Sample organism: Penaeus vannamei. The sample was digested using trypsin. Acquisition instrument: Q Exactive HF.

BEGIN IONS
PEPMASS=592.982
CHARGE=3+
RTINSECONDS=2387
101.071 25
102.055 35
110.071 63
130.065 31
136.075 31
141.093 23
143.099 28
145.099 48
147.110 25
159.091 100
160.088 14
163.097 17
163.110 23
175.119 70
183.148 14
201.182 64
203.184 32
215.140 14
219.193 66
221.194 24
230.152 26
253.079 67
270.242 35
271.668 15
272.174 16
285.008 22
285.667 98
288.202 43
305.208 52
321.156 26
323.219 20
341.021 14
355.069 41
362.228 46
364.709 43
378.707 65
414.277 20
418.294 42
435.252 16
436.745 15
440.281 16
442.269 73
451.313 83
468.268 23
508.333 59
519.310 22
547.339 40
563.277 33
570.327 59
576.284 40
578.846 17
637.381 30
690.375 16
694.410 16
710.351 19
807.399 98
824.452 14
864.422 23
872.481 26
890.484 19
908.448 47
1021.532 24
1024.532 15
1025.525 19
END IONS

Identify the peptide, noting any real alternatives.
(+304.21)-HQWITPFTTGER (almost certain, 99%)

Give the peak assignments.
159.091: immonium W
807.399: y7
285.667: b2++
442.269: b1
175.119: y1
378.707: b3++
110.071: immonium H
570.327: b2
908.448: y8
102.055: immonium E
563.277: y5
101.071: immonium Q
1021.532: y9
414.277: a1
710.351: y6
435.252: b4++

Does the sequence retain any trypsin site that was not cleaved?
Missed sites: 0.